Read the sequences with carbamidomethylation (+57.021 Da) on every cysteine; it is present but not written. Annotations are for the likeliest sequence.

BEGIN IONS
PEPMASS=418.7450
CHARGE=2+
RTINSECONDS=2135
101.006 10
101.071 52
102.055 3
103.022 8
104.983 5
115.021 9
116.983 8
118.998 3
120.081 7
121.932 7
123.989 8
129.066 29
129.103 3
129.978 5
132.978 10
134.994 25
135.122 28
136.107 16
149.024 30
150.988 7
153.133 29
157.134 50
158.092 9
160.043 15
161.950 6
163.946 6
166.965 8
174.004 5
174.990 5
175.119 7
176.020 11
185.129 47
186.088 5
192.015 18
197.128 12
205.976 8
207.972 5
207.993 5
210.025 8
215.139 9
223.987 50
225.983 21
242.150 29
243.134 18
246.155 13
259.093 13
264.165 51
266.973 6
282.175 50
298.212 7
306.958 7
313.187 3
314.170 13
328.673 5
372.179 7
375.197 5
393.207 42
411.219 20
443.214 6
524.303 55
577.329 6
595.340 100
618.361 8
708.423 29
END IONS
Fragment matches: 153.13 [y1 +K(+6)]; 282.18 [y2 +E]; 411.22 [y3 +E]; 524.30 [y4 +L]; 595.34 [y5 +A]; 708.42 [y6 +L]; 129.07 [b2 +GA]; 242.15 [b3 +L]; 313.19 [b4 +A]; 135.12 [y1-H2O]; 136.11 [y1-NH3]; 264.17 [y2-H2O]; 393.21 [y3-H2O]; 577.33 [y5-H2O]; 101.07 [a2]; 157.13 [int AL-CO]; 185.13 [int AL]; 215.14 [int LE-CO]; 243.13 [int LE]; 259.09 [int EE]; 298.21 [int LAL]; 314.17 [int ALE]; 372.18 [int LEE]; 443.21 [int ALEE]; 102.06 [E immonium]
Shortlist:
1. GALALEEK(+6) (prob. 99%)
Share of listed intensity explained: 64% | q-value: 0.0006 | Measured neutral mass: 835.475 Da | Order not fixed by the main ion series: G1-A2

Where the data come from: Origin (species): Mus musculus. Sample details: material: embryonic stem cells; silac mix: Tet1 FLAG IP (light) vs empty vector IP (heavy). The digesting enzyme was trypsin. How were the spectra acquired? On LTQ Orbitrap Velos, using HCD.